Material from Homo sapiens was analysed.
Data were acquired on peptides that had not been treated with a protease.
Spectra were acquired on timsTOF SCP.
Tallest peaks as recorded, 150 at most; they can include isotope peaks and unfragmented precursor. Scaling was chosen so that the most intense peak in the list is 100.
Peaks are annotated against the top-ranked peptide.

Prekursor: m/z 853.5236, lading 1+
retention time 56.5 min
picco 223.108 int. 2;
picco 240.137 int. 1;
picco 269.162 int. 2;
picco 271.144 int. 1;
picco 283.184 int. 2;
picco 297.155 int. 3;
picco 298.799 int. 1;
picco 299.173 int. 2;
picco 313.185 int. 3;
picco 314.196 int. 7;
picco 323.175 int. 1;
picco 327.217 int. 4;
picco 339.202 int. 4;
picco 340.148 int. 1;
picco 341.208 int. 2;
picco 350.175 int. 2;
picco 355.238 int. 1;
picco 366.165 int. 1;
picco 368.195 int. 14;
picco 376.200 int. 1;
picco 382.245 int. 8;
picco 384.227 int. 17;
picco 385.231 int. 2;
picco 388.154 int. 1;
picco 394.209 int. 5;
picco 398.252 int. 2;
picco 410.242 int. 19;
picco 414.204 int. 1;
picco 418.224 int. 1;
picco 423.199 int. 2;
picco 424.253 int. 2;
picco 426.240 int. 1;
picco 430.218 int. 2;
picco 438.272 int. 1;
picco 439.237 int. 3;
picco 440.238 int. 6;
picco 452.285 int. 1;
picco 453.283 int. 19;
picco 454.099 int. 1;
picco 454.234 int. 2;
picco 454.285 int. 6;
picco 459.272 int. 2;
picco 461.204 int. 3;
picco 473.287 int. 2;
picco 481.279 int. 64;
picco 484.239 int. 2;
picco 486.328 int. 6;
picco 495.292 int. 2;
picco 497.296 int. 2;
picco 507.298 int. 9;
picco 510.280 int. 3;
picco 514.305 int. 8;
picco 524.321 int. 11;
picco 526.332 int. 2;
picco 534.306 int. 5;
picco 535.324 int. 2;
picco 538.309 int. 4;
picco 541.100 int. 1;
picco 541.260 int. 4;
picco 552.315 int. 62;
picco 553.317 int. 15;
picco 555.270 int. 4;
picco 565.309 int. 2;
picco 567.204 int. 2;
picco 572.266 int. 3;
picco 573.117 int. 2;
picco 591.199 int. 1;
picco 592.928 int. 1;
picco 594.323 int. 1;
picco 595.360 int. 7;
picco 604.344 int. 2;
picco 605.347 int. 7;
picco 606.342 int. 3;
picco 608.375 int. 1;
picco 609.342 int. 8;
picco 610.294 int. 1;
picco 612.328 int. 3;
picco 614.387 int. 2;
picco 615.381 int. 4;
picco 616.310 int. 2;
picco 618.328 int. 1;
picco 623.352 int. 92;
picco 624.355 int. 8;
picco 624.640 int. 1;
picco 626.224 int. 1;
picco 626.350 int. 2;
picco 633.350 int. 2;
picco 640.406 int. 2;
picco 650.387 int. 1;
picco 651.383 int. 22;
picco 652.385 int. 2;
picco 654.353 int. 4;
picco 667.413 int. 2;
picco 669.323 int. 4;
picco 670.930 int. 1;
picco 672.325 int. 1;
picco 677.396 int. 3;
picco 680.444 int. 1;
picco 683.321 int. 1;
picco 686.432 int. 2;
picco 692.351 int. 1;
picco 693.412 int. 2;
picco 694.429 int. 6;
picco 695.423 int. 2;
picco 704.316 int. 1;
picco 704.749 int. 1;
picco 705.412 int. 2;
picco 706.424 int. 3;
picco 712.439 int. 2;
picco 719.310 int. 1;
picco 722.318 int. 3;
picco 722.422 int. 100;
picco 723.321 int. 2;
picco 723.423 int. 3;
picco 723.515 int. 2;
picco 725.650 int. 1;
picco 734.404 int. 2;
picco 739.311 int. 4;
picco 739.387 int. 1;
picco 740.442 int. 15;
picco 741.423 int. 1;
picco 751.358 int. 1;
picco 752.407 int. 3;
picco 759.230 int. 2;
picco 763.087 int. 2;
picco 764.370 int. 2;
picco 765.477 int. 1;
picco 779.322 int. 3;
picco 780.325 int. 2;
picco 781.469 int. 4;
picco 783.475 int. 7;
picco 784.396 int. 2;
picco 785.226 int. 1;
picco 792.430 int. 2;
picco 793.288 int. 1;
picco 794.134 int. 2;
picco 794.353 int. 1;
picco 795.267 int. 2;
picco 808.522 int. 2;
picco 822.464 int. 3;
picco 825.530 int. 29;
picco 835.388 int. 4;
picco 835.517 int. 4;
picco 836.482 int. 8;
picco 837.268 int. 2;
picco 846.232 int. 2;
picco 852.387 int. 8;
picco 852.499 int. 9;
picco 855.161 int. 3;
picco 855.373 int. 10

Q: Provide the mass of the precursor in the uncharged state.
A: Mass (neutral) 852.516 Da, computed as (m/z − 1.00728) × 1.

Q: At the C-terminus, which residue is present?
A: Leucine or isoleucine, i.e. L/I.

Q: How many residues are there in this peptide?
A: Residues: 10.

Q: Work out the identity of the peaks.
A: [(486.33, "y5"), (614.39, "y7"), (240.14, "b3"), (297.16, "b4"), (368.20, "b5"), (481.28, "b6"), (552.32, "b7"), (623.35, "b8"), (722.42, "b9"), (355.24, "y4-18"), (534.31, "b7-18"), (605.35, "b8-18"), (269.16, "a4"), (453.28, "a6"), (524.32, "a7"), (595.36, "a8"), (694.43, "a9"), (835.52, "precursor-18"), (836.48, "precursor-17"), (313.19, "int AGAL"), (410.24, "int PAGAL"), (454.29, "a6 M+1"), (553.32, "b7 M+1"), (606.34, "b8-18 M+1"), (624.36, "b8 M+1"), (695.42, "a9 M+1"), (723.42, "b9 M+1")]

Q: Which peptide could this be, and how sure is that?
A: APAGALAAVL
Chance of being right: 0.99

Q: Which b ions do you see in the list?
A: b3, b4, b5, b6, b7, b8 and b9.

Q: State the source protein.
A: Deoxyhypusine synthase (DHPS, P49366), residues 9 to 18.